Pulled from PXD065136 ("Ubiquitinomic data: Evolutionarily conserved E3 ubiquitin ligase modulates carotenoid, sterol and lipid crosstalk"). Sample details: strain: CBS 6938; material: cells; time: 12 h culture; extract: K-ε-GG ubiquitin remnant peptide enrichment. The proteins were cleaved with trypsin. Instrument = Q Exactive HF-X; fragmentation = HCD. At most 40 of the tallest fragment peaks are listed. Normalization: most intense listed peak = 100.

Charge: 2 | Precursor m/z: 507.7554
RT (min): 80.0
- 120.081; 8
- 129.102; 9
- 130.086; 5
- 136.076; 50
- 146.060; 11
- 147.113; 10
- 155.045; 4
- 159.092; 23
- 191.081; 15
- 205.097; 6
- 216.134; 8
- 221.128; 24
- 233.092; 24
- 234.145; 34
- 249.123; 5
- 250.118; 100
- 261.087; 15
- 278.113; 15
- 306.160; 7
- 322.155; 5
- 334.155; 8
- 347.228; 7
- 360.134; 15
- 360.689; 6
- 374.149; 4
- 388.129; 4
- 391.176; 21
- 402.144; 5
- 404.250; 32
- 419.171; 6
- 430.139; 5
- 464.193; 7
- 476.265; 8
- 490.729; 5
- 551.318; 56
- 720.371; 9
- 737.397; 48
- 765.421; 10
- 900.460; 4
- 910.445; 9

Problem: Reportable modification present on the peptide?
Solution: Negative.

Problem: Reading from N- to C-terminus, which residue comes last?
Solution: Lysine, K.

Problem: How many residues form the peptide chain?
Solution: It has 8 residues.

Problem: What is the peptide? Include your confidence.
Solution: NYWFGISK (confidence 99%)

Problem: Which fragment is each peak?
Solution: y_1 at 147.113 | y_2 at 234.145 | y_3 at 347.228 | y_4 at 404.250 | y_5 at 551.318 | y_6 at 737.397 | y_7 at 900.460 | b_2 at 278.113 | b_3 at 464.193 | y_1-H2O at 129.102 | y_1-NH3 at 130.086 | y_2-H2O at 216.134 | y_6-NH3 at 720.371 | y_6-NH3^2 at 360.689 | b_2-NH3 at 261.087 | a_2 at 250.118 | internal-FG at 205.097 | internal-WF-CO at 306.160 | internal-WF at 334.155 | internal-WFG at 391.176 | F immonium at 120.081 | Y immonium at 136.076 | W immonium at 159.092

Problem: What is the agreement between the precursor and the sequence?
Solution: The computed m/z is 507.7558; the error is therefore -0.8 ppm.

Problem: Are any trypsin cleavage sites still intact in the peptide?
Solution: None were missed.